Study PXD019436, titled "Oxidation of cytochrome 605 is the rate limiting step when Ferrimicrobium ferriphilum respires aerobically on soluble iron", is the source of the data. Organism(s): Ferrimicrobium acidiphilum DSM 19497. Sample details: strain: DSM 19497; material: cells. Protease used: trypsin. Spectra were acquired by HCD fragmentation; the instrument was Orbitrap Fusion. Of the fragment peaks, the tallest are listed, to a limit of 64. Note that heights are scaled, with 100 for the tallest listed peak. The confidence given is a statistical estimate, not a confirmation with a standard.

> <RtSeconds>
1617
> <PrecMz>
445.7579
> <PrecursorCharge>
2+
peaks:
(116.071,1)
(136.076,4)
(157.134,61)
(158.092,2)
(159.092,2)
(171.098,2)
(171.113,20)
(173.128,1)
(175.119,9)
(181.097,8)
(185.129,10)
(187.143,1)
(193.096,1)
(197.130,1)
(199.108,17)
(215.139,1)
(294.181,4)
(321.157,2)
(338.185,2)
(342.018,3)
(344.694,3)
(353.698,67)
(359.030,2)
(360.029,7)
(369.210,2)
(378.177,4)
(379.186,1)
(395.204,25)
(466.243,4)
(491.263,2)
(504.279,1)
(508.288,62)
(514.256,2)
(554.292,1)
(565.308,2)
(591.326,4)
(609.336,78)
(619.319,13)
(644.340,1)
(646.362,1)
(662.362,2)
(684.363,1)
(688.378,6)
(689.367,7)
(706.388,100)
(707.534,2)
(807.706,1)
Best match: AIPTLGYR [0.99]
Modified residues: none
Molecular formula: C41H67N11O11
Backbone bonds with an ion: 6 of 7
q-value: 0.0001
From protein: Acyl-CoA dehydrogenase (mmgC2, A0A0D8FX33)
Stretches of unproven order: A1-I2
Peak annotations:
706.39 → y6
609.34 → y5
353.70 → y6(2+)
508.29 → y4
157.13 → a2
395.20 → y3
171.11 → internal LG
199.11 → internal PT
185.13 → b2
175.12 → y1
181.10 → internal PT-H2O
689.37 → y6-NH3
688.38 → y6-H2O
591.33 → y5-H2O
378.18 → y3-NH3
136.08 → Y immonium
344.69 → y6-H2O(2+)
491.26 → y4-NH3
158.09 → y1-NH3
338.19 → y2
369.21 → internal PTLG
321.16 → y2-NH3
215.14 → internal TL
197.13 → internal TL-H2O
187.14 → internal TL-CO